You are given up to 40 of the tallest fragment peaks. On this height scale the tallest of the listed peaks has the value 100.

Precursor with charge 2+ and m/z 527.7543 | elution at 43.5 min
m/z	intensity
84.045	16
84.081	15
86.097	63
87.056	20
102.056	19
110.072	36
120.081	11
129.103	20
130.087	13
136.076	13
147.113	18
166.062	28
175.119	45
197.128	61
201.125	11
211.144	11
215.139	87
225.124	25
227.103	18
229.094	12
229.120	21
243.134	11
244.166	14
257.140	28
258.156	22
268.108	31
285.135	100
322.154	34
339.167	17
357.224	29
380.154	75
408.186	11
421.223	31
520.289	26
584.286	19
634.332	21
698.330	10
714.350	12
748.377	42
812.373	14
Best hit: ELNNYVM(+15.99)R (confidence 0.99)
Molecular formula: C44H71N13O15S | Intensity explained: 51% | Protein: Nop domain-containing protein (nol-58, O45012) | Residues: 173-180 | Neutral mass: 1053.494 Da | Residues the ladder does not order: E1-L2
Fragment matches: E-H2O immonium (84.045), L/I immonium (86.097), N immonium (87.056), a1 (102.056), Y immonium (136.076), y1 (175.119), a2 (215.139), b2-H2O (225.124), b2 (243.134), y2-CH4SO (258.156), y2 (322.154), b3-H2O (339.167), y3-CH4SO (357.224), y3 (421.223), y4-CH4SO (520.289), y4 (584.286), y5-CH4SO (634.332), y5 (698.330), y6-CH4SO (748.377), y6 (812.373)

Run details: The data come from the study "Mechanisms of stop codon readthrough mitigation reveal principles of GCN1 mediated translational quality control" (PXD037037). Species listed for the study: Caenorhabditis elegans and Homo sapiens. Digestion protease: trypsin. The mass spectrometer used was Q Exactive HF, with HCD as the fragmentation method.